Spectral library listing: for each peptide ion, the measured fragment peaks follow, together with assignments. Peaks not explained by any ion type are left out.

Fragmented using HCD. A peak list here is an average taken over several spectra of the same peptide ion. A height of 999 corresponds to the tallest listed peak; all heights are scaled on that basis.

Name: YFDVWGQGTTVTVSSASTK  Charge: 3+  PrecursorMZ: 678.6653
173.128: 325 "int(TV-CO)"
186.087: 51 "int(GQ)"
187.106: 39 "int(VS)"
201.122: 136 "int(TV)"
248.159: 92 "y2"
283.143: 594 "a2"
311.137: 263 "b2"
335.191: 202 "y3"
362.168: 34 "int(FDV)"
372.165: 91 "int(WGQ)"
406.227: 44 "y4"
426.163: 424 "b3"
493.258: 164 "y5"
497.236: 160 "a4"
525.231: 153 "b4"
580.291: 779 "y6"
683.313: 35 "a5"
711.312: 105 "b5"
746.370: 38 "y15-H2O++"
762.391: 52 "y8-H2O"
780.406: 999 "y8"
879.480: 208 "y9"
896.386: 34 "b7"
953.410: 51 "b8"
980.522: 128 "y10"
981.513: 53 "y10 isotope"
1120.571: 49 "y12-H2O"
ID confidence: firm, 99%